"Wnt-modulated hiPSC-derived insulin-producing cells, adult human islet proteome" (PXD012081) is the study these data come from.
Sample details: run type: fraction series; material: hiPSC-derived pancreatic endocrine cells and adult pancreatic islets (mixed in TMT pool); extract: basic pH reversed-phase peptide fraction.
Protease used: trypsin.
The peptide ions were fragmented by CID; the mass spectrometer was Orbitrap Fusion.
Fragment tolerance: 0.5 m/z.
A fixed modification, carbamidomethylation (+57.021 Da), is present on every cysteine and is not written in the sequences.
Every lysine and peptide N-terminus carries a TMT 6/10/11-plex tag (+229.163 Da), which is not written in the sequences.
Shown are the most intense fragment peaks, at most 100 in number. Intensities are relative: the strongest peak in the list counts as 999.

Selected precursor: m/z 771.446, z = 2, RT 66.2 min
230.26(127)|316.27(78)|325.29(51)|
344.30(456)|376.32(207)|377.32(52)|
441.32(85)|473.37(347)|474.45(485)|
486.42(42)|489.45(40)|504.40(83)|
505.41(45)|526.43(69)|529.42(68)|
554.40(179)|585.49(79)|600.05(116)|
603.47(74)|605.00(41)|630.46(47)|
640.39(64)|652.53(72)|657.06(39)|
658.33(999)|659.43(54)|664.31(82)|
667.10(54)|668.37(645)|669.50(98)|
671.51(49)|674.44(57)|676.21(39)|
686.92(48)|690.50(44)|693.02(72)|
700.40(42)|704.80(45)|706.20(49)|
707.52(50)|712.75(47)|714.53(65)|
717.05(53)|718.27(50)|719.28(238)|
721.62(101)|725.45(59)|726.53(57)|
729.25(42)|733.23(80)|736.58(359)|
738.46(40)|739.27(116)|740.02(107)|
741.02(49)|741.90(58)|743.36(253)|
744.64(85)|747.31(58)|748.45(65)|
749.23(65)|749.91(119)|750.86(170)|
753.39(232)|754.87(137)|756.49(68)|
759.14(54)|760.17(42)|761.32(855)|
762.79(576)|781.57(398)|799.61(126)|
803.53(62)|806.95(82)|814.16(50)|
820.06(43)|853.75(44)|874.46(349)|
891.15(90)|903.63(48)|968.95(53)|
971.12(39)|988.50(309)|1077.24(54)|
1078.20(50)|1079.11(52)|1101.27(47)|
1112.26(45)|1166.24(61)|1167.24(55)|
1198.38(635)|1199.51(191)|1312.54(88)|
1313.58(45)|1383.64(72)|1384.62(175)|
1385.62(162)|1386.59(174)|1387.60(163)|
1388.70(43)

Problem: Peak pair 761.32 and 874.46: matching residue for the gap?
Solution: Gap 113.14: leucine or isoleucine (L/I), residue mass 113.08.

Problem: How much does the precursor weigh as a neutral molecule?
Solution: First m/z − 1.00728, then × 2: 1540.877 Da.

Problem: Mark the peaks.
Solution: 376.32 -> y1 +K, 504.40 -> y2 +Q, 664.31 -> y3 +C, 761.32 -> y4 +P, 874.46 -> y5 +L, 988.50 -> y6 +N, 1198.38 -> y8 +PL, 600.05 -> y8^2, 344.30 -> b1 +N, 441.32 -> b2 +P, 554.40 -> b3 +L, 668.37 -> b4 +N, 781.57 -> b5 +L, 743.36 -> y4-H2O, 316.27 -> a1, 526.43 -> a3, 640.39 -> a4, 753.39 -> a5, 762.79 -> p-H2O^2, 377.32 -> y1+i, 669.50 -> b4+i, 1199.51 -> y8+i

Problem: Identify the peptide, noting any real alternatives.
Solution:
1. NPLNLPCQK (confidence 99%)